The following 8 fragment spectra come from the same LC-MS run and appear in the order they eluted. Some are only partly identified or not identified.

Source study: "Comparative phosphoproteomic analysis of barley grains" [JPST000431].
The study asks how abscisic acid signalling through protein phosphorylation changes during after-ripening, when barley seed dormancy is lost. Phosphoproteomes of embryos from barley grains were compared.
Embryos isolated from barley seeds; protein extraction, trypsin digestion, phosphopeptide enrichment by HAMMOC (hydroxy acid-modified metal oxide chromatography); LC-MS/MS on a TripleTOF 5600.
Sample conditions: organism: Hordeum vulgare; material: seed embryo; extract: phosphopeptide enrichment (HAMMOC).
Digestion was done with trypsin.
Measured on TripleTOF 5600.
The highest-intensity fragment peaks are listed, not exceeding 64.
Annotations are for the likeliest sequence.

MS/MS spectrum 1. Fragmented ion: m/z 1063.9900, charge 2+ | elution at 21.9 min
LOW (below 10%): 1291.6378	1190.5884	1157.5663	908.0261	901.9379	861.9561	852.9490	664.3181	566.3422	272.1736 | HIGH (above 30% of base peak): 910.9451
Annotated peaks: no assignments
Match: not identified

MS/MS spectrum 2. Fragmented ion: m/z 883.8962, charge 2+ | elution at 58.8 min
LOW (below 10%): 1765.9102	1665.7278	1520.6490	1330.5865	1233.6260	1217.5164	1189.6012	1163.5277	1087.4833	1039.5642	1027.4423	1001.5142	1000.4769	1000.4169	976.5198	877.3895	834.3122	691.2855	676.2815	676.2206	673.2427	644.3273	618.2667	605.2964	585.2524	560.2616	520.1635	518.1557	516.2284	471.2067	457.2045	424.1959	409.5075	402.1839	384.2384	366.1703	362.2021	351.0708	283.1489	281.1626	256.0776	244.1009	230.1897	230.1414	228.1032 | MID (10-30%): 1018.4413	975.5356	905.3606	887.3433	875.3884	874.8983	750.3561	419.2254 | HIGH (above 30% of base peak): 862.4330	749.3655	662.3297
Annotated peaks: no assignments
Match: no peptide assigned

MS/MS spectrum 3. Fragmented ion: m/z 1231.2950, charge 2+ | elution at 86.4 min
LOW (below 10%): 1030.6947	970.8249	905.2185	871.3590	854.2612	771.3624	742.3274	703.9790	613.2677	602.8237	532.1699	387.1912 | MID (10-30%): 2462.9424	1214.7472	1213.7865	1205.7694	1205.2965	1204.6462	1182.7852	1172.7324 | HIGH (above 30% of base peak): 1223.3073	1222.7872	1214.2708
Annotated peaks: no assignments
Match: unknown

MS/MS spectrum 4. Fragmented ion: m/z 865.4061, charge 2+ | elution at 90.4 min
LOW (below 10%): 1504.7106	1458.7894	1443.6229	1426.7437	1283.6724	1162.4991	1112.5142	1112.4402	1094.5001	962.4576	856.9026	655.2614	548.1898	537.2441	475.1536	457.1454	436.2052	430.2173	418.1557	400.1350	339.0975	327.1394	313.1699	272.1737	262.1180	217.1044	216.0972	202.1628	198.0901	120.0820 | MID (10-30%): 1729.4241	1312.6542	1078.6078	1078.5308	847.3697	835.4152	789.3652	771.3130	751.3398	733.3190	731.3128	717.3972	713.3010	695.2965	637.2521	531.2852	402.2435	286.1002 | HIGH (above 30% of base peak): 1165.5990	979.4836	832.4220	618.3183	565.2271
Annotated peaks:
m/z 979.4836: y8
m/z 1165.5990: y10
m/z 832.4220: y7
m/z 618.3183: y5
m/z 565.2271: b5
m/z 751.3398: b7
m/z 1312.6542: y11
m/z 717.3972: y6
m/z 402.2435: y3
m/z 733.3190: b7-H2O
m/z 531.2852: y4
m/z 286.1002: b3-H2O
m/z 962.4576: y8-NH3
m/z 120.0820: F immonium
m/z 216.0972: TN internal
m/z 418.1557: b4
m/z 548.1898: b5-NH3
m/z 856.9026: precursor-NH3++
m/z 262.1180: NF internal
m/z 1094.5001: b10-H2O
Match: DSTNFSVFDVSENLR, probability 99%
Mods: none; Mass error: +1.2 ppm

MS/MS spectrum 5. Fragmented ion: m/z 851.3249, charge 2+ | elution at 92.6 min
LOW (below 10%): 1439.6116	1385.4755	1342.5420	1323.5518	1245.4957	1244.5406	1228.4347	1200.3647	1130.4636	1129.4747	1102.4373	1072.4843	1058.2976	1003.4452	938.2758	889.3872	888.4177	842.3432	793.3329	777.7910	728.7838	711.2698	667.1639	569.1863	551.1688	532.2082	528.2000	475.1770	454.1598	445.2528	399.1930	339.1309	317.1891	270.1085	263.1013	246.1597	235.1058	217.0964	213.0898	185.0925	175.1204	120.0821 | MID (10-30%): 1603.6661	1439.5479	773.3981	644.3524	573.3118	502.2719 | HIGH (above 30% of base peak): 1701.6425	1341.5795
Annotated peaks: no assignments
Match: no reliable match

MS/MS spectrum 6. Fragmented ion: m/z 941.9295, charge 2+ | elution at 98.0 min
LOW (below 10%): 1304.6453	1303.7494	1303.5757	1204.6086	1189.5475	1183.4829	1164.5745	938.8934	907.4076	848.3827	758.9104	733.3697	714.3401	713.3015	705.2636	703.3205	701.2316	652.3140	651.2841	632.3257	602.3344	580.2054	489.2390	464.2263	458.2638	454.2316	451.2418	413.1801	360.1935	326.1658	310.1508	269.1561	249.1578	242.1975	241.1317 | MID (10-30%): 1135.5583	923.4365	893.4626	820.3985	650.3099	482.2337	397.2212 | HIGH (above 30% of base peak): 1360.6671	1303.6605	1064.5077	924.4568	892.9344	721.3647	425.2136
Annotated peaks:
m/z 1064.5077: y10
m/z 892.9344: precursor-H3PO4++
m/z 1360.6671: y14
m/z 425.2136: b6-H3PO4
m/z 1303.6605: y13
m/z 721.3647: b10-H3PO4
m/z 482.2337: b7-H3PO4
m/z 1135.5583: y11
m/z 820.3985: y8
m/z 489.2390: y5
m/z 602.3344: y6
m/z 1189.5475: y12-NH3
m/z 652.3140: y13++
m/z 360.1935: y4
m/z 733.3697: y7
m/z 580.2054: b7
Match: AS[+79.9663]AGGVGPAAPFSMLEGAGR, probability 90%
Mods: phosphorylation on S2; Mass error: -0.0 ppm

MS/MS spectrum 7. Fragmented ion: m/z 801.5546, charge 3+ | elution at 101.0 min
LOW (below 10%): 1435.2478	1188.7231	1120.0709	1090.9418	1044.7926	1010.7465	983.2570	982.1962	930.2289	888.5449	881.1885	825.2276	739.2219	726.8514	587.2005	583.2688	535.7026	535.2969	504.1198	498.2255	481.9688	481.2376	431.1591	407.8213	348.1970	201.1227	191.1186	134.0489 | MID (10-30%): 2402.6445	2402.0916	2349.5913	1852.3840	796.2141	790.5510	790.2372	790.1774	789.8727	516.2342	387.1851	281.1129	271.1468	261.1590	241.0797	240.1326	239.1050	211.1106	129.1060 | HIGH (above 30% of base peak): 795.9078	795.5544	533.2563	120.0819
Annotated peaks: no assignments
Match: no reliable match

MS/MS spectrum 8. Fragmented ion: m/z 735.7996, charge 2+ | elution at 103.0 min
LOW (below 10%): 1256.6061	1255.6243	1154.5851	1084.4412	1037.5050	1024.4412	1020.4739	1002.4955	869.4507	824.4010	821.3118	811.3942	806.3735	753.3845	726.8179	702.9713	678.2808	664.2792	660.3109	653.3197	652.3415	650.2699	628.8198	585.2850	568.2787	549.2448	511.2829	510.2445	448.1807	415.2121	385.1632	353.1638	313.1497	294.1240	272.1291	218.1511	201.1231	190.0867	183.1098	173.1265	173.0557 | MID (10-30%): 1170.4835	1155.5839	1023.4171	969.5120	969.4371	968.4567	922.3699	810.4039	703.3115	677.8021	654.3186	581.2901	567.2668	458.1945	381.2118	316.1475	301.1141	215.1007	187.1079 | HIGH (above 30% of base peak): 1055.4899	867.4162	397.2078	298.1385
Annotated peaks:
m/z 654.3186: y7
m/z 301.1141: b3
m/z 458.1945: y5
m/z 1170.4835: y11
m/z 922.3699: y9
m/z 1023.4171: y10
m/z 353.1638: y4-H2O
m/z 650.2699: b6
m/z 821.3118: y8
m/z 678.2808: y13++
m/z 448.1807: b4
m/z 173.0557: b2
m/z 824.4010: y9-H3PO4
Match: DGQFTTS[+79.9663]PVSHSGA, probability 98%
Mods: phosphorylation on S7; Mass error: +1.5 ppm